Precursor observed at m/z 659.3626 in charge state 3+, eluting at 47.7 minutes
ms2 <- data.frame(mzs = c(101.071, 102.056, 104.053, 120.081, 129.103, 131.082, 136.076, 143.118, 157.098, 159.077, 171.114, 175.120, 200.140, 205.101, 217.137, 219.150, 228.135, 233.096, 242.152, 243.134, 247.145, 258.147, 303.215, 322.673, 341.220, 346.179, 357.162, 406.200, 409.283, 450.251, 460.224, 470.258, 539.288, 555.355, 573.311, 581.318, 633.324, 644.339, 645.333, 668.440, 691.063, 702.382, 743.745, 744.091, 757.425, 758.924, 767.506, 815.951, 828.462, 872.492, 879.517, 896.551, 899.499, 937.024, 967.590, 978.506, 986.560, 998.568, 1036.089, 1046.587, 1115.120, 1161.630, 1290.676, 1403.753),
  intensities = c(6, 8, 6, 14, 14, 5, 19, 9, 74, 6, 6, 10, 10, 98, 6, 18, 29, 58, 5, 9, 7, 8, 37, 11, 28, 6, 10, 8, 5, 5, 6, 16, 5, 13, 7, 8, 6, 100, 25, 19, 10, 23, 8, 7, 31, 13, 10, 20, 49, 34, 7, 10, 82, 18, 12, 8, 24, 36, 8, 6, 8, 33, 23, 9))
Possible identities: {"TMLNLLEYVAALPEDKR": 0.99}
Theoretical neutral mass: 1975.0448 Da; Share of listed intensity explained: 69%; Cleavages seen: 13 of 16; Source protein: Replication-associated recombination protein A (DVU_1686, Q72BF0)
Peaks accounted for:
102.056 immonium E
104.053 immonium M
136.076 immonium Y
143.118 int VA-CO
171.114 int VA
175.120 y1
200.140 int LN-CO
205.101 a2
228.135 int LN
233.096 b2
242.152 int VAA
243.134 int LE
303.215 y2
322.673 y5(2+)
341.220 int LNL
346.179 b3
406.200 int LEY
450.251 y8(2+)
460.224 b4
573.311 b5
581.318 y10(2+)
644.339 y5
702.382 y12(2+)
757.425 y6
758.924 y13(2+)
815.951 y14(2+)
828.462 y7
872.492 y15(2+)
899.499 y8
978.506 b8
998.568 y9
1161.630 y10
1290.676 y11
1403.753 y12

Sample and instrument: Organisms in this study: Nitratidesulfovibrio vulgaris str. Hildenborough and Methanococcus maripaludis S2. Sample conditions: material: whole cells; medium: CCMA medium, anaerobic, 37 °C; time: stationary phase. Digestion protease: trypsin. Fragmentation was carried out by HCD, with Orbitrap Exploris 480 as the instrument.